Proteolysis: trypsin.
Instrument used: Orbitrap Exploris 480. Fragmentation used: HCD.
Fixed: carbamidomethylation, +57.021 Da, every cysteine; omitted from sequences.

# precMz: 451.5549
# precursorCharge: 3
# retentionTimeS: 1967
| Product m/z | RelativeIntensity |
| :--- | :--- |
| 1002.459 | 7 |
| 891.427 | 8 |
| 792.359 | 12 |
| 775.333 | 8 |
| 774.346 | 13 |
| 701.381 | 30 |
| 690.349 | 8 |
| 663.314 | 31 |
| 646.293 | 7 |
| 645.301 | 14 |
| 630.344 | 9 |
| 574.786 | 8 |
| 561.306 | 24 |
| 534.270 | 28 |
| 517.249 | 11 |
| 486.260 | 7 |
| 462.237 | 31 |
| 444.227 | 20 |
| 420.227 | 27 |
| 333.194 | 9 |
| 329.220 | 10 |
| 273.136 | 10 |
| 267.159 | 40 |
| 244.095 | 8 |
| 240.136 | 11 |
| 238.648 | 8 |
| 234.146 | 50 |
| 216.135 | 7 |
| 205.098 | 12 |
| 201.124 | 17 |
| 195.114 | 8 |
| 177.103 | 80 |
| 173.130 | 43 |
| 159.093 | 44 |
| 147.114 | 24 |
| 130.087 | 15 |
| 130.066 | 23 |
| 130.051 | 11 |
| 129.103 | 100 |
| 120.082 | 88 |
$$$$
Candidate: GFKEVEENWSK
Probability: 99%
Chemical formula: C61H89N15O20; Monoisotopic mass: 1351.6408 Da; Cleavages seen: 9 of 10; Measured neutral mass: 1351.643 Da; Specificity: one end was not made by the enzyme
Assigned peaks: 120.082 [F immonium]; 129.103 [y1-18]; 130.087 [y1-17]; 147.114 [y1]; 159.093 [W immonium]; 177.103 [a2]; 205.098 [b2]; 216.135 [y2-18]; 234.146 [y2]; 244.095 [internal-EN]; 333.194 [b3]; 420.227 [y3]; 444.227 [b4-18]; 462.237 [b4]; 486.260 [internal-KEVE]; 517.249 [y4-17]; 534.270 [y4]; 561.306 [b5]; 574.786 [y9(2+)]; 645.301 [y5-18]; 646.293 [y5-17]; 663.314 [y5]; 690.349 [b6]; 774.346 [y6-18]; 775.333 [y6-17]; 792.359 [y6]; 891.427 [y7]; 1002.459 [y8-18]